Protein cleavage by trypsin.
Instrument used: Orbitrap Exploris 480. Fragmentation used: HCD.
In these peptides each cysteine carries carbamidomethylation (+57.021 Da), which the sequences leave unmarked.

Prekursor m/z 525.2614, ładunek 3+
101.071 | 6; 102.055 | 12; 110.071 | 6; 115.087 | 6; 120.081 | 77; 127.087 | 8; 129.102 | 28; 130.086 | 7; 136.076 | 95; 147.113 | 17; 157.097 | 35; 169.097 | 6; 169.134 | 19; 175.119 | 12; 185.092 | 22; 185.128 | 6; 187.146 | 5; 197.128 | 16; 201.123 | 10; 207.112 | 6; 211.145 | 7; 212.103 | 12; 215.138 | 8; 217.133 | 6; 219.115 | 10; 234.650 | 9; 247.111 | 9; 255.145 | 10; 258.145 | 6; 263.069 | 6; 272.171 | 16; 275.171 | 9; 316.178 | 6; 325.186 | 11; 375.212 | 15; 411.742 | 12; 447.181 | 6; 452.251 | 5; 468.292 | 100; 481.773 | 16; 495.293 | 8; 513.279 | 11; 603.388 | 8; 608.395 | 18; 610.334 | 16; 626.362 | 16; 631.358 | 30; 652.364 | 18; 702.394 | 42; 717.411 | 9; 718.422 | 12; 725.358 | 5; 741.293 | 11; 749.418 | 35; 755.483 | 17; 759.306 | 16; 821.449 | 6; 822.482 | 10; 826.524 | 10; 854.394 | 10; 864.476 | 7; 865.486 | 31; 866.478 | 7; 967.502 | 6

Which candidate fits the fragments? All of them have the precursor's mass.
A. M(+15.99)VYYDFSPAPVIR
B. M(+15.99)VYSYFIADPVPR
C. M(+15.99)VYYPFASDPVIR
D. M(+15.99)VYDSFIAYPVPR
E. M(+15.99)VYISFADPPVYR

D (M(+15.99)VYDSFIAYPVPR).

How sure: 99%
Assigned peaks: 120.081 Imm-F | 136.076 Imm-Y | 169.134 internal PV-CO | 175.119 y1 | 185.128 internal IA | 197.128 internal PV | 219.115 a2 | 234.650 y4^2 | 247.111 b2 | 255.145 y2-NH3 | 272.171 y2 | 316.178 y5^2 | 468.292 y4 | 481.773 y8^2 | 631.358 y5 | 702.394 y6 | 741.293 b6-H2O | 759.306 b6
Likely co-fragmented peptide: VGLKPLFAPSIFSAK, 3+, precursor 525.65. Ions: 147.113 y1 | 157.097 b2 | 452.251 y4 | 652.364 y6 | 749.418 y7 | 755.483 b7 | 826.524 b8